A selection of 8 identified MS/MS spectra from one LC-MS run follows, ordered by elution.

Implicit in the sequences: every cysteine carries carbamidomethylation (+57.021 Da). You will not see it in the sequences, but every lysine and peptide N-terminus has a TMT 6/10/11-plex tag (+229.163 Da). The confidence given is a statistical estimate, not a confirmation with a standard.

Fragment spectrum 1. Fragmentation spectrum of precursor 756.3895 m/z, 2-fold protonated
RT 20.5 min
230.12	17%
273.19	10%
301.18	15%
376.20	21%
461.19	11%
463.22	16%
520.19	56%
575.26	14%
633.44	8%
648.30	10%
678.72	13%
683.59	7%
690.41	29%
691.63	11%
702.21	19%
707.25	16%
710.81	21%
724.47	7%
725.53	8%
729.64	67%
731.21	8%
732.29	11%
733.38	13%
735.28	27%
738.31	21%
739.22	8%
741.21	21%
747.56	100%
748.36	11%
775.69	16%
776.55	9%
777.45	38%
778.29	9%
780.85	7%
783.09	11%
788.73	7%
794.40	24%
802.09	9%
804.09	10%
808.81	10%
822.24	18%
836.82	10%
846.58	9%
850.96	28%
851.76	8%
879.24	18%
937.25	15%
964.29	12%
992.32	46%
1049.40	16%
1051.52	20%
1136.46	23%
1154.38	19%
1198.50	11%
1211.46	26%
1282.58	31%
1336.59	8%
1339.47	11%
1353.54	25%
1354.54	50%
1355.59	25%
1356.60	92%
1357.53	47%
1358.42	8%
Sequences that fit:
1. ACNCSGLGSK [99%]
Modified residues: only the fixed ones
Formula: C55[13C]8H108N16[15N]2O20S2
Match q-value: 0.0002
Protein match: Laminin subunit alpha-2 (LAMA2, P24043)
Peak identities:
230.12	17% [unknown]
273.19	10% [a1]
301.18	15% [b1]
376.20	21% [y1]
461.19	11% [b2]
463.22	16% [y2]
520.19	56% [y3]
575.26	14% [b3]
633.44	8% [y4]
648.30	10% [unknown]
678.72	13% [unknown]
683.59	7% [unknown]
690.41	29% [y5]
691.63	11% [unknown]
702.21	19% [unknown]
707.25	16% [a4]
710.81	21% [unknown]
724.47	7% [unknown]
725.53	8% [unknown]
729.64	67% [unknown]
731.21	8% [unknown]
732.29	11% [unknown]
733.38	13% [unknown]
735.28	27% [b4]
738.31	21% [unknown]
739.22	8% [unknown]
741.21	21% [unknown]
747.56	100% [precursor-H2O++]
748.36	11% [unknown]
775.69	16% [unknown]
776.55	9% [unknown]
777.45	38% [y6]
778.29	9% [y6 13C]
780.85	7% [unknown]
783.09	11% [unknown]
788.73	7% [unknown]
794.40	24% [unknown]
802.09	9% [unknown]
804.09	10% [unknown]
808.81	10% [unknown]
822.24	18% [b5]
836.82	10% [unknown]
846.58	9% [unknown]
850.96	28% [unknown]
851.76	8% [unknown]
879.24	18% [b6]
937.25	15% [unknown]
964.29	12% [unknown]
992.32	46% [b7]
1049.40	16% [b8]
1051.52	20% [y8]
1136.46	23% [b9]
1154.38	19% [unknown]
1198.50	11% [unknown]
1211.46	26% [y9]
1282.58	31% [unknown]
1336.59	8% [unknown]
1339.47	11% [unknown]
1353.54	25% [unknown]
1354.54	50% [unknown]
1355.59	25% [unknown]
1356.60	92% [unknown]
1357.53	47% [unknown]
1358.42	8% [unknown]

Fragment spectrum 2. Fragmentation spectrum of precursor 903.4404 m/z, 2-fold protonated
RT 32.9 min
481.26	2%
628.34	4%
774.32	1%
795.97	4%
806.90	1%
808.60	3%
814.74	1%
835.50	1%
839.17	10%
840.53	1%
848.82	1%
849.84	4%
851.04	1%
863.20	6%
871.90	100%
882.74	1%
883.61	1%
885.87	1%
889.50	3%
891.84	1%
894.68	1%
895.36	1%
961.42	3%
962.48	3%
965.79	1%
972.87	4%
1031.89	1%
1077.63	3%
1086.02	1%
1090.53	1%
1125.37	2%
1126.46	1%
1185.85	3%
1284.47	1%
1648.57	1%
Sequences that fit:
1. ACNCNLYGTM[+15.9949]K [90%]
Modified residues: oxidation on M10
Formula: C69[13C]8H126N18[15N]2O23S3
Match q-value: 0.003
Protein match: Laminin subunit gamma-1 (LAMC1, P11047)
Peak identities: none

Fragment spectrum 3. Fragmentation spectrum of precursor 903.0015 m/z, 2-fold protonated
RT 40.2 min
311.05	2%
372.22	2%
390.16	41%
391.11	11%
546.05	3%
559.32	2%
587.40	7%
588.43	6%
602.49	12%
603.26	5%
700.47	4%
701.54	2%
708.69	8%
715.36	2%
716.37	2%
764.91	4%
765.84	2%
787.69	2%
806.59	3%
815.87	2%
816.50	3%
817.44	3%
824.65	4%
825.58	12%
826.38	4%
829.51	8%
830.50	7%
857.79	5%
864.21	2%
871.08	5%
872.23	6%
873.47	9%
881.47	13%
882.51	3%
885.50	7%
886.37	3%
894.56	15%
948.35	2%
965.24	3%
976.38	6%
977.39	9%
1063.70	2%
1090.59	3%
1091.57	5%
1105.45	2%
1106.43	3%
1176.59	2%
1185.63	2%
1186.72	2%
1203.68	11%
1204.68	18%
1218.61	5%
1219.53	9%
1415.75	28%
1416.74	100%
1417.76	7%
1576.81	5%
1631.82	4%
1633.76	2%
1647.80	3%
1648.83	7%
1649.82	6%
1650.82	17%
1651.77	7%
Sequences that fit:
1. KLECTLPDGTGR [99%]
Modified residues: only the fixed ones
Formula: C71[13C]8H135N19[15N]2O24S
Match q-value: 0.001
Protein match: Nidogen-2 (NID2, Q14112)
Peak identities:
311.05	2% [unknown]
372.22	2% [y4-H2O]
390.16	41% [y4]
391.11	11% [y4 13C]
546.05	3% [unknown]
559.32	2% [a1]
587.40	7% [b1]
588.43	6% [unknown]
602.49	12% [b6++]
603.26	5% [unknown]
700.47	4% [b2]
701.54	2% [b2 13C]
708.69	8% [b8++]
715.36	2% [y7]
716.37	2% [unknown]
764.91	4% [unknown]
765.84	2% [unknown]
787.69	2% [unknown]
806.59	3% [unknown]
815.87	2% [unknown]
816.50	3% [unknown]
817.44	3% [unknown]
824.65	4% [unknown]
825.58	12% [unknown]
826.38	4% [unknown]
829.51	8% [b3]
830.50	7% [unknown]
857.79	5% [unknown]
864.21	2% [unknown]
871.08	5% [unknown]
872.23	6% [unknown]
873.47	9% [unknown]
881.47	13% [unknown]
882.51	3% [unknown]
885.50	7% [unknown]
886.37	3% [unknown]
894.56	15% [unknown]
948.35	2% [unknown]
965.24	3% [unknown]
976.38	6% [y9]
977.39	9% [unknown]
1063.70	2% [unknown]
1090.59	3% [b5]
1091.57	5% [unknown]
1105.45	2% [y10]
1106.43	3% [unknown]
1176.59	2% [unknown]
1185.63	2% [b6-H2O]
1186.72	2% [b6-NH3]
1203.68	11% [b6]
1204.68	18% [unknown]
1218.61	5% [y11]
1219.53	9% [unknown]
1415.75	28% [b8]
1416.74	100% [unknown]
1417.76	7% [unknown]
1576.81	5% [unknown]
1631.82	4% [unknown]
1633.76	2% [unknown]
1647.80	3% [unknown]
1648.83	7% [unknown]
1649.82	6% [unknown]
1650.82	17% [unknown]
1651.77	7% [unknown]

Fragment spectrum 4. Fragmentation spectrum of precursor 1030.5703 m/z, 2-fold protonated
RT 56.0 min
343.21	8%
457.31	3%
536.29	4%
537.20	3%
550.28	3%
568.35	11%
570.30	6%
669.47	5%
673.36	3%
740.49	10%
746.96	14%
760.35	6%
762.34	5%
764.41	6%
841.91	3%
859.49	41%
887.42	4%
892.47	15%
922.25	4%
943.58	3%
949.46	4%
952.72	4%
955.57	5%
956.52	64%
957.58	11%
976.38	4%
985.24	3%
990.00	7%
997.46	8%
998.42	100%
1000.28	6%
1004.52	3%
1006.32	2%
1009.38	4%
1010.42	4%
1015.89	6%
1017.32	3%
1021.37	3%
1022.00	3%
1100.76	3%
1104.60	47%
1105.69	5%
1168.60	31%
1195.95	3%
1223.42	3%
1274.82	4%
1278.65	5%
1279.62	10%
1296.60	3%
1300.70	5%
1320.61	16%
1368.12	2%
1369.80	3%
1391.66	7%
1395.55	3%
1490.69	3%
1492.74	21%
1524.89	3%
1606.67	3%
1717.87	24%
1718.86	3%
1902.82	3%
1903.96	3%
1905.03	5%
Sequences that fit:
1. LPQPVQPDPVSHCK [99%]
Modified residues: only the fixed ones
Formula: C86[13C]8H152N22[15N]2O25S
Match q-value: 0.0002
Protein match: Integrin beta-1 (ITGB1, P05556)
Peak identities:
343.21	8% [b1]
457.31	3% [unknown]
536.29	4% [y2]
537.20	3% [unknown]
550.28	3% [b3-H2O]
568.35	11% [b3]
570.30	6% [unknown]
669.47	5% [unknown]
673.36	3% [y3]
740.49	10% [unknown]
746.96	14% [y11++]
760.35	6% [y4]
762.34	5% [unknown]
764.41	6% [b5]
841.91	3% [unknown]
859.49	41% [y5]
887.42	4% [unknown]
892.47	15% [b6]
922.25	4% [unknown]
943.58	3% [unknown]
949.46	4% [unknown]
952.72	4% [unknown]
955.57	5% [unknown]
956.52	64% [y6]
957.58	11% [y6 13C]
976.38	4% [unknown]
985.24	3% [unknown]
990.00	7% [unknown]
997.46	8% [unknown]
998.42	100% [unknown]
1000.28	6% [unknown]
1004.52	3% [unknown]
1006.32	2% [unknown]
1009.38	4% [unknown]
1010.42	4% [unknown]
1015.89	6% [unknown]
1017.32	3% [unknown]
1021.37	3% [unknown]
1022.00	3% [unknown]
1100.76	3% [unknown]
1104.60	47% [b8]
1105.69	5% [b8 13C]
1168.60	31% [y8]
1195.95	3% [unknown]
1223.42	3% [unknown]
1274.82	4% [unknown]
1278.65	5% [y9-H2O]
1279.62	10% [y9-NH3]
1296.60	3% [y9]
1300.70	5% [b10]
1320.61	16% [unknown]
1368.12	2% [unknown]
1369.80	3% [b11-H2O]
1391.66	7% [unknown]
1395.55	3% [unknown]
1490.69	3% [unknown]
1492.74	21% [y11]
1524.89	3% [b12]
1606.67	3% [unknown]
1717.87	24% [y13]
1718.86	3% [y13 13C]
1902.82	3% [unknown]
1903.96	3% [unknown]
1905.03	5% [unknown]

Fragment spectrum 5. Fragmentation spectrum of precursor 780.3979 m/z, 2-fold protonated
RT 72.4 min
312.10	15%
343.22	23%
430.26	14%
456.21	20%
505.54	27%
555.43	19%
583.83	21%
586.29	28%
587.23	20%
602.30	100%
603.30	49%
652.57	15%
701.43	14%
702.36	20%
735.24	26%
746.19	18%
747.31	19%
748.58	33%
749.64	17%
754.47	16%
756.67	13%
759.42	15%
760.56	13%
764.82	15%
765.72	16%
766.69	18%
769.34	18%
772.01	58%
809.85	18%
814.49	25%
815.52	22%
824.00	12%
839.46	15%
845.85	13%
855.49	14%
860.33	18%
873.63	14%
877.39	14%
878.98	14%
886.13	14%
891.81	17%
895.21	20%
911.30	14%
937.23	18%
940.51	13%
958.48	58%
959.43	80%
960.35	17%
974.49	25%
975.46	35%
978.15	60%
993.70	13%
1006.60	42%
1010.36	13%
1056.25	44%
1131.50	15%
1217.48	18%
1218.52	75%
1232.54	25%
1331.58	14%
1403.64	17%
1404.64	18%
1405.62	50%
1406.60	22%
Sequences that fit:
1. LSGDVLCPCPGR [99%]
Modified residues: only the fixed ones
Formula: C62[13C]4H111N18[15N]O20S2
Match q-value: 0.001
Protein match: C-type lectin domain family 14 member A (CLEC14A, Q86T13)
Peak identities:
312.10	15% [unknown]
343.22	23% [b1]
430.26	14% [b2]
456.21	20% [unknown]
505.54	27% [unknown]
555.43	19% [unknown]
583.83	21% [unknown]
586.29	28% [y5]
587.23	20% [unknown]
602.30	100% [b4]
603.30	49% [b4 13C]
652.57	15% [unknown]
701.43	14% [b5]
702.36	20% [unknown]
735.24	26% [unknown]
746.19	18% [y6]
747.31	19% [unknown]
748.58	33% [unknown]
749.64	17% [unknown]
754.47	16% [unknown]
756.67	13% [unknown]
759.42	15% [unknown]
760.56	13% [unknown]
764.82	15% [unknown]
765.72	16% [unknown]
766.69	18% [unknown]
769.34	18% [unknown]
772.01	58% [unknown]
809.85	18% [unknown]
814.49	25% [b6]
815.52	22% [unknown]
824.00	12% [unknown]
839.46	15% [unknown]
845.85	13% [unknown]
855.49	14% [unknown]
860.33	18% [unknown]
873.63	14% [unknown]
877.39	14% [unknown]
878.98	14% [unknown]
886.13	14% [unknown]
891.81	17% [unknown]
895.21	20% [unknown]
911.30	14% [unknown]
937.23	18% [unknown]
940.51	13% [unknown]
958.48	58% [y8]
959.43	80% [unknown]
960.35	17% [unknown]
974.49	25% [b7]
975.46	35% [unknown]
978.15	60% [unknown]
993.70	13% [unknown]
1006.60	42% [unknown]
1010.36	13% [unknown]
1056.25	44% [unknown]
1131.50	15% [unknown]
1217.48	18% [y11]
1218.52	75% [unknown]
1232.54	25% [unknown]
1331.58	14% [unknown]
1403.64	17% [unknown]
1404.64	18% [unknown]
1405.62	50% [unknown]
1406.60	22% [unknown]

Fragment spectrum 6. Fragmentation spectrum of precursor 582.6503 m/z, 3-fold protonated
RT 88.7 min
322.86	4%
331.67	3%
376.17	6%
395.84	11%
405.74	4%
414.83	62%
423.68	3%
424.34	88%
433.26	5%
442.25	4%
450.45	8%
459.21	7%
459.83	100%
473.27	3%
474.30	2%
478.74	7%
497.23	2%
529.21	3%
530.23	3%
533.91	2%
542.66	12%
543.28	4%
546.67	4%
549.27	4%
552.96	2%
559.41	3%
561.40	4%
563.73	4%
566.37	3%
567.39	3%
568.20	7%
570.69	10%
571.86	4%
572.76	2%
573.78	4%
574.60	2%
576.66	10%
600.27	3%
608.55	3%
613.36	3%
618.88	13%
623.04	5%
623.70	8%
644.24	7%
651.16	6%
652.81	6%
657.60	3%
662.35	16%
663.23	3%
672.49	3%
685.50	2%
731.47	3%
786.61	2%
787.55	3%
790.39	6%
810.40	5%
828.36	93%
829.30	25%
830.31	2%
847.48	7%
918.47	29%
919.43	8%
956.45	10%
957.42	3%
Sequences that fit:
1. AFTIQGAPSDSGPLR [99%]
Modified residues: only the fixed ones
Formula: C74[13C]4H125N20[15N]O24
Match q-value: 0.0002
Protein match: Amphiphysin (AMPH, P49418)
Peak identities:
322.86	4% [unknown]
331.67	3% [unknown]
376.17	6% [unknown]
395.84	11% [b5++]
405.74	4% [unknown]
414.83	62% [y8++]
423.68	3% [unknown]
424.34	88% [b6++ or y4-H2O]
433.26	5% [unknown]
442.25	4% [y4]
450.45	8% [unknown]
459.21	7% [unknown]
459.83	100% [b7++]
473.27	3% [unknown]
474.30	2% [unknown]
478.74	7% [y10++]
497.23	2% [unknown]
529.21	3% [y5]
530.23	3% [unknown]
533.91	2% [unknown]
542.66	12% [y11++ or b9-H2O++]
543.28	4% [unknown]
546.67	4% [unknown]
549.27	4% [b3]
552.96	2% [unknown]
559.41	3% [unknown]
561.40	4% [unknown]
563.73	4% [unknown]
566.37	3% [unknown]
567.39	3% [unknown]
568.20	7% [unknown]
570.69	10% [unknown]
571.86	4% [unknown]
572.76	2% [unknown]
573.78	4% [unknown]
574.60	2% [unknown]
576.66	10% [precursor-H2O+++]
600.27	3% [unknown]
608.55	3% [unknown]
613.36	3% [unknown]
618.88	13% [unknown]
623.04	5% [unknown]
623.70	8% [unknown]
644.24	7% [y6]
651.16	6% [unknown]
652.81	6% [unknown]
657.60	3% [unknown]
662.35	16% [b4]
663.23	3% [b4 13C]
672.49	3% [unknown]
685.50	2% [unknown]
731.47	3% [unknown]
786.61	2% [unknown]
787.55	3% [unknown]
790.39	6% [b5]
810.40	5% [unknown]
828.36	93% [y8]
829.30	25% [y8 13C]
830.31	2% [unknown]
847.48	7% [b6]
918.47	29% [b7]
919.43	8% [b7 13C]
956.45	10% [y10]
957.42	3% [y10 13C]

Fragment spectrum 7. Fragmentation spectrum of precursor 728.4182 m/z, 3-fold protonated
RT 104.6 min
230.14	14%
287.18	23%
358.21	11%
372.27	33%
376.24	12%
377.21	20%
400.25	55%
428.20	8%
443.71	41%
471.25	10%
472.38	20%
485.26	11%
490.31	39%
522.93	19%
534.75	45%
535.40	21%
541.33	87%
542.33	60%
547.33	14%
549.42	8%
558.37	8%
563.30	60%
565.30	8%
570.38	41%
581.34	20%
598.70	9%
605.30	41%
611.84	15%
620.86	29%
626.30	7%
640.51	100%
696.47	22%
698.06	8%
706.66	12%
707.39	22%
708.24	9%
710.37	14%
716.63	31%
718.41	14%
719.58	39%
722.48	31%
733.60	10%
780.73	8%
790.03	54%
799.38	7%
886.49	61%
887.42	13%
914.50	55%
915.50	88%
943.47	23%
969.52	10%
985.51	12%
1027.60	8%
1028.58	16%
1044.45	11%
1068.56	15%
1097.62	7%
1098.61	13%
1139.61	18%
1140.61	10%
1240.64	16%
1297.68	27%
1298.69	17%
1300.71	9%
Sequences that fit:
1. LQLEQQVATGPALDNK [99%]
Modified residues: only the fixed ones
Formula: C90[13C]8H165N23[15N]2O30
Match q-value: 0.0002
Protein match: Plexin-B2 (PLXNB2, O15031)
Peak identities:
230.14	14% [unknown]
287.18	23% [unknown]
358.21	11% [y1-H2O]
372.27	33% [unknown]
376.24	12% [y1]
377.21	20% [unknown]
400.25	55% [unknown]
428.20	8% [unknown]
443.71	41% [y6++]
471.25	10% [b2]
472.38	20% [unknown]
485.26	11% [unknown]
490.31	39% [y2]
522.93	19% [y8++]
534.75	45% [b7++]
535.40	21% [unknown]
541.33	87% [unknown]
542.33	60% [unknown]
547.33	14% [unknown]
549.42	8% [y9-H2O++]
558.37	8% [y9++]
563.30	60% [unknown]
565.30	8% [unknown]
570.38	41% [b8++]
581.34	20% [unknown]
598.70	9% [unknown]
605.30	41% [y3]
611.84	15% [b9-H2O++]
620.86	29% [b9++]
626.30	7% [unknown]
640.51	100% [b10-H2O++]
696.47	22% [unknown]
698.06	8% [b11++]
706.66	12% [unknown]
707.39	22% [unknown]
708.24	9% [unknown]
710.37	14% [unknown]
716.63	31% [unknown]
718.41	14% [y4]
719.58	39% [unknown]
722.48	31% [precursor-H2O+++]
733.60	10% [b12++]
780.73	8% [b13-H2O++]
790.03	54% [b13++]
799.38	7% [unknown]
886.49	61% [y6]
887.42	13% [y6 13C]
914.50	55% [unknown]
915.50	88% [unknown]
943.47	23% [y7]
969.52	10% [b6]
985.51	12% [unknown]
1027.60	8% [y8-NH3]
1028.58	16% [unknown]
1044.45	11% [y8]
1068.56	15% [b7]
1097.62	7% [y9-H2O]
1098.61	13% [unknown]
1139.61	18% [b8]
1140.61	10% [b8 13C]
1240.64	16% [b9]
1297.68	27% [b10]
1298.69	17% [b10 13C]
1300.71	9% [unknown]

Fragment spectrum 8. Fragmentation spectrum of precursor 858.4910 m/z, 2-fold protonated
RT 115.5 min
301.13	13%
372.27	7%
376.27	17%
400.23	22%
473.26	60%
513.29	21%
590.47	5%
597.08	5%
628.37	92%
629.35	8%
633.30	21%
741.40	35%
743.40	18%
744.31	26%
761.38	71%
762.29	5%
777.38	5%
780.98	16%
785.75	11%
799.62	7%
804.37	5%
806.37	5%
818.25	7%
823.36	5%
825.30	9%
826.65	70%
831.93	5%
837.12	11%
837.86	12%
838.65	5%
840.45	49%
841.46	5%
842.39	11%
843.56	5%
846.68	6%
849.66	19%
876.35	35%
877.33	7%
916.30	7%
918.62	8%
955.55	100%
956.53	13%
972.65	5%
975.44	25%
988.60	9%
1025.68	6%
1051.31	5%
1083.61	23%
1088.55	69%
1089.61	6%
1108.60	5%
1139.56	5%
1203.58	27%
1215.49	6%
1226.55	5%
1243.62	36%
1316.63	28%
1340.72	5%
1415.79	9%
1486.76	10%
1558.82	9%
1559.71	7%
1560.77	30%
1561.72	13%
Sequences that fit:
1. AVLDLVDQCPK [99%]
Modified residues: only the fixed ones
Formula: C70[13C]8H132N16[15N]2O22S
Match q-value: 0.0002
Protein match: UMP-CMP kinase 2, mitochondrial (CMPK2, Q5EBM0)
Peak identities:
301.13	13% [b1]
372.27	7% [a2]
376.27	17% [y1]
400.23	22% [b2]
473.26	60% [y2]
513.29	21% [b3]
590.47	5% [unknown]
597.08	5% [unknown]
628.37	92% [b4]
629.35	8% [b4 13C]
633.30	21% [y3]
741.40	35% [b5]
743.40	18% [y4-H2O]
744.31	26% [y4-NH3]
761.38	71% [y4]
762.29	5% [y4 13C]
777.38	5% [unknown]
780.98	16% [unknown]
785.75	11% [unknown]
799.62	7% [unknown]
804.37	5% [unknown]
806.37	5% [unknown]
818.25	7% [unknown]
823.36	5% [unknown]
825.30	9% [unknown]
826.65	70% [unknown]
831.93	5% [unknown]
837.12	11% [unknown]
837.86	12% [unknown]
838.65	5% [unknown]
840.45	49% [b6]
841.46	5% [b6 13C]
842.39	11% [unknown]
843.56	5% [unknown]
846.68	6% [unknown]
849.66	19% [precursor-H2O++]
876.35	35% [y5]
877.33	7% [y5 13C]
916.30	7% [unknown]
918.62	8% [unknown]
955.55	100% [b7]
956.53	13% [b7 13C]
972.65	5% [unknown]
975.44	25% [y6]
988.60	9% [unknown]
1025.68	6% [unknown]
1051.31	5% [unknown]
1083.61	23% [b8]
1088.55	69% [y7]
1089.61	6% [y7 13C]
1108.60	5% [unknown]
1139.56	5% [unknown]
1203.58	27% [y8]
1215.49	6% [unknown]
1226.55	5% [b9-NH3]
1243.62	36% [b9]
1316.63	28% [y9]
1340.72	5% [b10]
1415.79	9% [y10]
1486.76	10% [unknown]
1558.82	9% [unknown]
1559.71	7% [unknown]
1560.77	30% [unknown]
1561.72	13% [unknown]

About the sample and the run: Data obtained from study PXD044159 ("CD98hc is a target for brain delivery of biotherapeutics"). Source species: Homo sapiens. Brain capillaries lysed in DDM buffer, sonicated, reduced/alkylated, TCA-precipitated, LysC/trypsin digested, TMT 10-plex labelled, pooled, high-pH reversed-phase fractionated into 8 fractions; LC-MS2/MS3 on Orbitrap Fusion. The protease here was trypsin. The instrument in this experiment was Orbitrap Fusion; ions were fragmented by CID. MS2 resolution: low (0.5 m/z tolerance).